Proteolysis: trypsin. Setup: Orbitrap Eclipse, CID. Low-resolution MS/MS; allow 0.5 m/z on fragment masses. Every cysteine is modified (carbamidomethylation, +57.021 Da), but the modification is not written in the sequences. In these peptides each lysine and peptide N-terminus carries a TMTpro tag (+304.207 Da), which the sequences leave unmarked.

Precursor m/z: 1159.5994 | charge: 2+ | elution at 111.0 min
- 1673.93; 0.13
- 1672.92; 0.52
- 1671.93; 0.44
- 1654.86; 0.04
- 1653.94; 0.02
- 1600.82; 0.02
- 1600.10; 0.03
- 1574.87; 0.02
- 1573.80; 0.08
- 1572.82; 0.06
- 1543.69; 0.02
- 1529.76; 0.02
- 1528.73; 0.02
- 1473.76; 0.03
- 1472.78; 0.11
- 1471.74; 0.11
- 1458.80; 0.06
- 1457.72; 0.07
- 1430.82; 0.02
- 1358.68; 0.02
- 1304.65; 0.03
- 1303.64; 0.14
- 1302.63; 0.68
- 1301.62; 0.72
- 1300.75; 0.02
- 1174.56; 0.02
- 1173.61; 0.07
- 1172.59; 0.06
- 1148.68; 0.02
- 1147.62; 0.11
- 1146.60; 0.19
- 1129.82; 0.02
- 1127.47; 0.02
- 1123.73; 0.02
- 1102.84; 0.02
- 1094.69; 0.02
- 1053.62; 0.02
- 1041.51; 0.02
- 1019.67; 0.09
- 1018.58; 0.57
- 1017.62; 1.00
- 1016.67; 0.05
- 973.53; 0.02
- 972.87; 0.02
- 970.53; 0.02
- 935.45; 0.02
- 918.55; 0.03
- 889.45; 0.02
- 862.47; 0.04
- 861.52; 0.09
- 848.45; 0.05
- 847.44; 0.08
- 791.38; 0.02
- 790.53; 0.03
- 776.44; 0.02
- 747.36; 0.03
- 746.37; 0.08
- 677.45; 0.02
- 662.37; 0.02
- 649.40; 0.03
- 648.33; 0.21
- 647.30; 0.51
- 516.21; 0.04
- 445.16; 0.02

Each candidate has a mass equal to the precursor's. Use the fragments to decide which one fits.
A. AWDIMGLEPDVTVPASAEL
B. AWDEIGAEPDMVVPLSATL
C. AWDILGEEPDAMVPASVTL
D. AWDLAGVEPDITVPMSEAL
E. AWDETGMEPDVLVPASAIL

Choice D, AWDLAGVEPDITVPMSEAL.

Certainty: 99%
Identified fragments:
647.30,y6
648.33,y6 isotope
677.45,b3
746.37,y7
747.36,y7 isotope
790.53,b4
791.38,b4 isotope
847.44,y8
848.45,y8 isotope
861.52,b5
862.47,b5 isotope
918.55,b6
1017.62,b7
1018.58,b7 isotope
1146.60,b8
1147.62,b8 isotope
1172.59,y11
1301.62,y12
1302.63,y12 isotope
1358.68,b10
1457.72,y14
1458.80,y14 isotope
1471.74,b11
1472.78,b11 isotope
1528.73,y15
1529.76,y15 isotope
1572.82,b12
1653.94,b13-18
1654.86,b13-17
1671.93,b13
1672.92,b13 isotope